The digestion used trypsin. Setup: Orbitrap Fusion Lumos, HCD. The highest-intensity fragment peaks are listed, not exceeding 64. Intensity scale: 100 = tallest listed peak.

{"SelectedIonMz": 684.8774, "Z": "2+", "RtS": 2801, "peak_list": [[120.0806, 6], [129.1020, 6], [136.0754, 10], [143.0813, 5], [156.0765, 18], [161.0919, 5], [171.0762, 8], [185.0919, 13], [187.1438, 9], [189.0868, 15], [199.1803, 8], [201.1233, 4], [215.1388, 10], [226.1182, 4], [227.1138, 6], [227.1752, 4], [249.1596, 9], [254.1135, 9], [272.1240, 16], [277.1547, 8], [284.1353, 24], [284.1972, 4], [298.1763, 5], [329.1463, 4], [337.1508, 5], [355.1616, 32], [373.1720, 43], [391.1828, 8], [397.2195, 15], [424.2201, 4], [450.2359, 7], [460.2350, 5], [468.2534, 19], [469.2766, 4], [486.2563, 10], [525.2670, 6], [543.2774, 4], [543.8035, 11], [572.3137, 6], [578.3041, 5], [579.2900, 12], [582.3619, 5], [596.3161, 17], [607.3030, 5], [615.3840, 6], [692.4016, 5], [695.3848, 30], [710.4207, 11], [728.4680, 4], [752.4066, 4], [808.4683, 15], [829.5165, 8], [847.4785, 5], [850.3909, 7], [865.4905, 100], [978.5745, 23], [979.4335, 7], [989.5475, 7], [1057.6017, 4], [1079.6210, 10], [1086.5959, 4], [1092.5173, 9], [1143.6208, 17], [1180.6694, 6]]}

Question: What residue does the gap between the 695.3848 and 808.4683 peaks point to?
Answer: Peak-to-peak difference 113.0835; matches leucine or isoleucine (L/I), residue mass 113.0841.

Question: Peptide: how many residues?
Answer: Number of residues: 14.

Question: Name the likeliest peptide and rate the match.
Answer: STTTIGLVQALGAH - secure, 99%

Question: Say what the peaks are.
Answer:
- y1, 156.0765
- y2, 227.1138
- y3, 284.1353
- y4, 397.2195
- y5, 468.2534
- y6, 596.3161
- y7, 695.3848
- y8, 808.4683
- y9, 865.4905
- y10, 978.5745
- y11, 1079.6210
- y12, 1180.6694
- b2, 189.0868
- b4, 391.1828
- y6-NH3, 579.2900
- b2-H2O, 171.0762
- b3-H2O, 272.1240
- b4-H2O, 373.1720
- b5-H2O, 486.2563
- b6-H2O, 543.2774
- a2, 161.0919
- int(TI-CO), 187.1438
- int(TI), 215.1388
- int(IGL), 284.1972

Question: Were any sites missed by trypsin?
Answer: There are none.

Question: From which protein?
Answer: C-1-tetrahydrofolate synthase, cytoplasmic (MTHFD1, P11586), residues 387 to 400.

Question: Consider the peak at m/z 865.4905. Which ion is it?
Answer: At m/z 865.4905: y9, corresponding to the last 9 residues (GLVQALGAH), charge 1+.